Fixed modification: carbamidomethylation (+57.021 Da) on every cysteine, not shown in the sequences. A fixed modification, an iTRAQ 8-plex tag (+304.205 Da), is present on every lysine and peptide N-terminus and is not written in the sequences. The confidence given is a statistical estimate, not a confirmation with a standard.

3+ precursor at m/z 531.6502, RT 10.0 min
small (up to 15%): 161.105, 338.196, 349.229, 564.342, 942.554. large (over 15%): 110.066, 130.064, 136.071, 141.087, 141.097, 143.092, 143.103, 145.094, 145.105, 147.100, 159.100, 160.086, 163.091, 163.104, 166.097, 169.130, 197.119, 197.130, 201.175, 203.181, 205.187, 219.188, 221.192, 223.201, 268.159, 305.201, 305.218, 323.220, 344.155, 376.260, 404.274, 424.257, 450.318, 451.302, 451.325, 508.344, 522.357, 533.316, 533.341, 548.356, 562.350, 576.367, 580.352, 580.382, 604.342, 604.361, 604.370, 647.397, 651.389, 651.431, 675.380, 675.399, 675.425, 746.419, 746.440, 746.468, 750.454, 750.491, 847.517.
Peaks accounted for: {"y(1)": 451.325, "y(2)": 580.352, "y(3)": 651.389, "y(4)": 750.454, "y(5)": 847.517, "y(5)^2+": 424.257, "b(1)": 404.274, "b(2)": 533.316, "b(3)": 604.361, "b(4)": 675.399, "b(5)": 746.440, "b(7)": 942.554, "y(2)-H2O": 562.350, "a(3)": 576.367, "a(4)": 647.397}
Likeliest peptide: VEAAAPVAEK
How sure: confident, 99%
PTMs: only the fixed ones
Intensity explained: 36%
Bonds covered: 9 of 9
Protein: Photosystem I reaction center subunit II, chloroplastic (Ahy_B09g100114, A0A444XWW4)
Organism: Arachis hypogaea

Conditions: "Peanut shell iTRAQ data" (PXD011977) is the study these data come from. Material from Arachis hypogaea was analysed. Digestion: trypsin. Tandem mass spectra were obtained on TripleTOF 5600.